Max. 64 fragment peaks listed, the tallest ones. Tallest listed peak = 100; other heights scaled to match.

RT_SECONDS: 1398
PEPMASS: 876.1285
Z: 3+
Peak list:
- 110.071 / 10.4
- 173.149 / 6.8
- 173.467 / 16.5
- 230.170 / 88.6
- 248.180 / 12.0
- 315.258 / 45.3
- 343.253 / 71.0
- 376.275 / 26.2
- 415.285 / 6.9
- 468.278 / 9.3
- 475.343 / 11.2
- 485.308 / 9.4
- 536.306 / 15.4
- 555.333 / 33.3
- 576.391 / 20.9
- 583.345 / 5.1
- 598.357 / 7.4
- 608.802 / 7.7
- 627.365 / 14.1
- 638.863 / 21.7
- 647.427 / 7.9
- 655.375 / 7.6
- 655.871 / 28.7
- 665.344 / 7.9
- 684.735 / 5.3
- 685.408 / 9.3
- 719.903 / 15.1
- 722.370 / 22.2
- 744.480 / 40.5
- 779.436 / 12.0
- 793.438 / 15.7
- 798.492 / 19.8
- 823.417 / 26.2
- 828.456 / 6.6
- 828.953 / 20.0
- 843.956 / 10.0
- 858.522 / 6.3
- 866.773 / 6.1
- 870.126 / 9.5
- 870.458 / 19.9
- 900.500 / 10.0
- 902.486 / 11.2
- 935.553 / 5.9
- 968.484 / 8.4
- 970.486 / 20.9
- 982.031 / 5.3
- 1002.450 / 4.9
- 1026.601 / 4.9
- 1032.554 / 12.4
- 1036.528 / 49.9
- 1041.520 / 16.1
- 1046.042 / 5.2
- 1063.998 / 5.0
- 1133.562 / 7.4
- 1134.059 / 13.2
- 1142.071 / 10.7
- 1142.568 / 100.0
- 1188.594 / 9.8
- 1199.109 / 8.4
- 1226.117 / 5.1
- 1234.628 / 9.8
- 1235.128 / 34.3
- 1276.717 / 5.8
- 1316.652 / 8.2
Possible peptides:
1) (+229.16)-IPDGK(+229.16)PEN(+0.98)QFAFTGEC(+57.02)K(+229.16), probability 0.95
Modifications: a TMT 6/10/11-plex tag on the N-terminus, a TMT 6/10/11-plex tag on K5, deamidation on N8, carbamidomethylation on C16 and a TMT 6/10/11-plex tag on K17 | Chemical formula: C109[13C]12H187N24[15N]3O35S | Calculated monoisotopic mass: 2625.3717 Da | Bonds covered: 13 of 16 | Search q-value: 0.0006 | Organism: Chaetomium thermophilum
Annotated peaks:
376.275: y1 +K(+229.16)
536.306: y2 +C(+57.02)
665.344: y3 +E
722.370: y4 +G
823.417: y5 +T
970.486: y6 +F
1041.520: y7 +A
1188.594: y8 +F
1316.652: y9 +Q
1036.528: y14^2+
1142.568: y16^2+ +PD
343.253: b1 +(+229.16)-I
555.333: b3 +PD
485.308: b5^2+ +GK(+229.16)
598.357: b7^2+ +PE
655.871: b8^2+ +N(+0.98)
719.903: b9^2+ +Q
793.438: b10^2+ +F
828.953: b11^2+ +A
902.486: b12^2+ +F
1046.042: b15^2+ +TGE
1133.562: y16-H2O^2+
1134.059: y16-NH3^2+
315.258: a1
870.126: p-H2O^3+
870.458: p-NH3^3+
415.285: internal GK(+229.16)
627.365: internal PDGK(+229.16)
230.170: intact tag

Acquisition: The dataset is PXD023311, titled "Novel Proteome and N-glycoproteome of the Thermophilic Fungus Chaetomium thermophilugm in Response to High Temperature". The sample was obtained from Thermochaetoides thermophila. Experimental condition: strain: CGMCC 3.17990; material: mycelium; medium: CCM medium; time: 3 days growth; temperature: 30, 50 and 55 °C mixed in one TMT set; fraction: 16. Digestion was done with trypsin. MS2 spectra: HCD, acquired on Q Exactive Plus.